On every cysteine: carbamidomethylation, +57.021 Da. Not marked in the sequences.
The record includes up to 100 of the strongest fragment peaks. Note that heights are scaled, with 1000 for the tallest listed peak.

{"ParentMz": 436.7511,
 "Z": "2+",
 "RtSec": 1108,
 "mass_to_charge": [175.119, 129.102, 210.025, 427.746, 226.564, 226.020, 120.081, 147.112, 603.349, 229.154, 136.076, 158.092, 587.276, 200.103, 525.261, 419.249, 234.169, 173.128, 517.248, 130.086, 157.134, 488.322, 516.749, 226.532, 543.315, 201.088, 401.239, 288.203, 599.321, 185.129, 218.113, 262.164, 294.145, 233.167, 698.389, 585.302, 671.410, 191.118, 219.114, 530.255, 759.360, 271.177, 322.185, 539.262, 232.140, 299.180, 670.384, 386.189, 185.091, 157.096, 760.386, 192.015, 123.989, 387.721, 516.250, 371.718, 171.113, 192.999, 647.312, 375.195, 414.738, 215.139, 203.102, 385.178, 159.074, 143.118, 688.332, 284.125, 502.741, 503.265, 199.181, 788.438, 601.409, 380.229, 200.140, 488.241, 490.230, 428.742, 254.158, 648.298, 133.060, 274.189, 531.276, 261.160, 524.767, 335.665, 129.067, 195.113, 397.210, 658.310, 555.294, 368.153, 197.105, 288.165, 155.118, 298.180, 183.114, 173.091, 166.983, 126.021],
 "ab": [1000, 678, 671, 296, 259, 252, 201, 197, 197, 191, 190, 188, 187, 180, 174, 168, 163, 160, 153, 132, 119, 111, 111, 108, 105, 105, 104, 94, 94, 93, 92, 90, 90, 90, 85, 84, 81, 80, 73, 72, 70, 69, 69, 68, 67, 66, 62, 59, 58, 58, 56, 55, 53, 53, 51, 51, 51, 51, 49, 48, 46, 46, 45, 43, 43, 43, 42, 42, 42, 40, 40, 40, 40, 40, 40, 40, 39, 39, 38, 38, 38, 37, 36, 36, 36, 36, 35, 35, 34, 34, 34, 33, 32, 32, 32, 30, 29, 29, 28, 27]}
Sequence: [Acetyl]-ARDITVR
Reliability: 0.80
Alternatives: -
Precursor neutral mass: 871.488 Da
Interpreted peaks:
158.092: y1-NH3+
175.119: y1+
274.189: y2+
368.153: b3-NH3+
371.718: y6-NH3++
380.229: y6++
427.746: parent-H2O++
488.322: y4+
599.321: b5+
603.349: y5+
698.389: b6+

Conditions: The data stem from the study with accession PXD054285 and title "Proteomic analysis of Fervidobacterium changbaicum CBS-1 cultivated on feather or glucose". The biological material was derived from Fervidobacterium changbaicum. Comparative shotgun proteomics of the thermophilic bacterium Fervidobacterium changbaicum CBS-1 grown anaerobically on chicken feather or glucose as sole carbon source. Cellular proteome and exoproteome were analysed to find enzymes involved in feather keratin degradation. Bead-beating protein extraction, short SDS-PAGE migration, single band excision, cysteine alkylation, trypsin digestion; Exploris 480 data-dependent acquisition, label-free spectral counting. Recorded for this sample: strain: CBS-1; genome: CP026721. Proteins were cut into peptides with trypsin. Instrument = Orbitrap Exploris 480.